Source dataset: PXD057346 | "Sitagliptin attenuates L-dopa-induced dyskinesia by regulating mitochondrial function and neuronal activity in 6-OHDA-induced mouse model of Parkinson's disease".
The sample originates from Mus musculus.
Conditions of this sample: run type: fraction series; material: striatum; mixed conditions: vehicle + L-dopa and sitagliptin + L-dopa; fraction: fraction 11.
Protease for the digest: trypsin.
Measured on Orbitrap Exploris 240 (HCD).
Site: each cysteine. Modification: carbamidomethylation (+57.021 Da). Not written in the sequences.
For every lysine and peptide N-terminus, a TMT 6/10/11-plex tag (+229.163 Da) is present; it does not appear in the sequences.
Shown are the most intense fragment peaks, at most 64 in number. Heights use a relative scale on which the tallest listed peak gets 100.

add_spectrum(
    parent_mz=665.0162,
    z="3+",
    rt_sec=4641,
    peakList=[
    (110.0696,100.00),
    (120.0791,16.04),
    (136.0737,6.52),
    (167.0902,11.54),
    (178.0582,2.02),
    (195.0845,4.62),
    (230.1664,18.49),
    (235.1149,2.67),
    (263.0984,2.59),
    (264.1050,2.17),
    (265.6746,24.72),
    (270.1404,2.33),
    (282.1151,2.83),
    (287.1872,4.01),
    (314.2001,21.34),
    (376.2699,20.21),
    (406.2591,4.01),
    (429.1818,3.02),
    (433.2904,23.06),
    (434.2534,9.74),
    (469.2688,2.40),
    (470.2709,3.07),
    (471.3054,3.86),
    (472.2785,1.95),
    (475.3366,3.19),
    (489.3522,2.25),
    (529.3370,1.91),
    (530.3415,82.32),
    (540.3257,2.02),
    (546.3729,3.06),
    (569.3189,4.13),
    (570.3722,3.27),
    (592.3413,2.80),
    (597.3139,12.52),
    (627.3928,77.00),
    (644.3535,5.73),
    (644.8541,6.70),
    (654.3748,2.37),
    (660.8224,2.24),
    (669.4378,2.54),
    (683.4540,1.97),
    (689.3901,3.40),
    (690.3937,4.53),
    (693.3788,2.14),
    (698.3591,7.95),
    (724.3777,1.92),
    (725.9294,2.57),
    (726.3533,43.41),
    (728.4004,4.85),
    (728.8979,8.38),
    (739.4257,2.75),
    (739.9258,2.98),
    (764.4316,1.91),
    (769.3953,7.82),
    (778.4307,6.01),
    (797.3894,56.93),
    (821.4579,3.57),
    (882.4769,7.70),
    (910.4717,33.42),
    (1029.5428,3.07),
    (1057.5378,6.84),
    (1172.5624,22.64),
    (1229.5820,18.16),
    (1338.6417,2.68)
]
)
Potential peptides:
* GFYEALFDGHPPGK 99%
Modifications: only the fixed ones
Molecular formula: C89[13C]8H139N19[15N]2O24
Calculated monoisotopic mass: 1992.0511 Da
Precursor error: -12.2 ppm
Backbone bonds with an ion: 13 of 13
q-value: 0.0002
Fragment assignments: 110.0696 [Imm-H], 120.0791 [Imm-F], 136.0737 [Imm-Y], 167.0902 [internal GH-CO], 195.0845 [internal GH], 230.1664 [intact tag], 235.1149 [internal HP], 263.0984 [internal FD], 265.6746 [y3^2+], 287.1872 [b1], 314.2001 [y4^2+], 376.2699 [y1], 406.2591 [a2], 433.2904 [y2], 434.2534 [b2], 530.3415 [y3], 569.3189 [a3], 597.3139 [b3], 627.3928 [y4], 698.3591 [a4], 726.3533 [b4], 769.3953 [a5], 797.3894 [b5], 882.4769 [a6], 910.4717 [b6], 1029.5428 [a7], 1057.5378 [b7], 1172.5624 [b8], 1229.5820 [b9]